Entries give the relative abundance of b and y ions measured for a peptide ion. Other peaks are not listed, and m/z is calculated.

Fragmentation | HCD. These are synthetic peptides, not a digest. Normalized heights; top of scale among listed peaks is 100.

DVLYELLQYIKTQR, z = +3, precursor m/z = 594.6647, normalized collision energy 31
175.119; 4 y_1
215.103; 60 b_2
303.178; 3 y_2
328.187; 18 b_3
404.225; 12 y_3
404.737; 2 y_6^2
468.767; 7 y_7^2
525.309; 18 y_8^2
532.320; 15 y_4
581.851; 31 y_9^2
645.404; 13 y_5
646.372; 64 y_10^2
727.904; 100 y_11^2
733.377; 1 b_6
784.446; 76 y_12^2
808.468; 24 y_6
936.526; 25 y_7
1049.610; 14 y_8
1162.694; 5 y_9
1291.737; 3 y_10

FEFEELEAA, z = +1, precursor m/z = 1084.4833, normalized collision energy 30
161.092; 1 y_2
277.118; 100 b_2
290.135; 1 y_3
403.219; 1 y_4
424.187; 25 b_3
553.229; 22 b_4
682.272; 17 b_5
795.356; 7 b_6
924.399; 2 b_7

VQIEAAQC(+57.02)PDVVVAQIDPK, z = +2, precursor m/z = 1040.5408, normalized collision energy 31
147.113; 4 y_1
228.134; 100 b_2
244.166; 70 y_2
341.218; 22 b_3
359.193; 11 y_3
470.261; 13 b_4
472.277; 7 y_4
541.298; 13 b_5
542.306; 3 y_10^2
600.335; 12 y_5
612.335; 15 b_6
670.848; 2 y_12^2
671.372; 29 y_6
740.394; 7 b_7
869.509; 10 y_8
900.424; 7 b_8
968.578; 7 y_9
997.477; 2 b_9
1083.604; 3 y_10
1180.657; 55 y_11
1340.688; 27 y_12
1468.746; 9 y_13
1539.784; 12 y_14
1610.821; 8 y_15
1739.863; 5 y_16
1852.947; 1 y_17

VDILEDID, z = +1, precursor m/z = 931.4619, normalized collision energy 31
215.103; 15 b_2
247.129; 7 y_2
328.187; 100 b_3
362.156; 1 y_3
441.271; 23 b_4
491.198; 3 y_4
570.313; 15 b_5
604.282; 1 y_5
685.340; 30 b_6

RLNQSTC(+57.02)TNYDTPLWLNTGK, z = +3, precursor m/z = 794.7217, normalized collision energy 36
147.113; 25 y_1
204.134; 42 y_2
270.192; 16 b_2
300.167; 23 b_5^2
305.182; 49 y_3
384.235; 19 b_3
419.225; 92 y_4
464.766; 20 y_8^2
512.294; 55 b_4
515.290; 15 y_9^2
532.309; 86 y_5
599.326; 38 b_5
619.783; 18 b_10^2
700.374; 78 b_6
718.388; 93 y_6
831.472; 34 y_7
860.404; 47 b_7
928.525; 100 y_8
961.452; 26 b_8
1029.573; 25 y_9
1075.495; 71 b_9
1144.600; 19 y_10
1307.663; 7 y_11
1353.585; 37 b_11
1454.633; 12 b_12